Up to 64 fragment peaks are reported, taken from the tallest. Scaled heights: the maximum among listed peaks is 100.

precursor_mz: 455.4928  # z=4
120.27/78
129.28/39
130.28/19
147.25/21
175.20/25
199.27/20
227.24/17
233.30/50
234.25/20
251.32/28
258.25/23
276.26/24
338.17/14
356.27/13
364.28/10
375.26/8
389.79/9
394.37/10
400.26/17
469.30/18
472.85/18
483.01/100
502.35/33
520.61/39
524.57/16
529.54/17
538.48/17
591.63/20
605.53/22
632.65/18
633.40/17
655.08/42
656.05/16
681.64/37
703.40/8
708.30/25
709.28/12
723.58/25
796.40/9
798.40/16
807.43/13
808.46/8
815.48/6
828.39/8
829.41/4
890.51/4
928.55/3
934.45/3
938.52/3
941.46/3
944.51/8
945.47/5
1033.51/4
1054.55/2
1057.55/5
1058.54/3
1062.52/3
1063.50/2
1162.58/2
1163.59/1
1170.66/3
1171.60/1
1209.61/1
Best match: FLIHVGRDHLEPEEK
Conf.: secure, 99%
Modifications: none
Formula: C82H127N23O24
Monoisotopic mass: 1817.9424 Da
Error: -0.2 ppm
Cleavages seen: 10 of 14
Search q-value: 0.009
Source protein: HIRA-interacting protein 3 (Hirip3, Q8BLH7)
Taxon: Mus musculus
Precursor neutral mass: 1817.942 Da
Order not shown by the fragments: F1-L2, G6-D8, L10-E11
Assignments:
y(1)+: 147.25
y(2)+: 276.26
y(4)+: 502.35
y(10)+: 1209.61
y(10)++: 605.53
y(11)++: 655.08
y(12)++: 723.58
y(12)+++: 483.01
y(13)+++: 520.61
b(8)+: 938.52
b(9)++: 538.48
b(12)++: 708.30
y(1)-H2O+: 129.28
y(2)-H2O+: 258.25
b(3)-H2O+: 356.27
b(9)-H2O+: 1057.55
b(9)-H2O++: 529.54
b(10)-H2O+: 1170.66
a(2)+: 233.30
imm. F: 120.27
b(9)-H2O+ 13C: 1058.54
b(10)-H2O+ 13C: 1171.60

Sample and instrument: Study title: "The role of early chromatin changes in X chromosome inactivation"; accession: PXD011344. Sampled organism(s): Mus musculus. Conditions of this sample: strain: TX1072 female embryonic stem cell line or derived clone; material: embryonic stem cell nuclear extract; extract: anti-FLAG immunoprecipitation, on-bead digest. The proteins underwent trypsin digestion. Tandem mass spectra were obtained on Orbitrap Fusion by means of HCD fragmentation. MS2 resolution: low (0.5 m/z tolerance).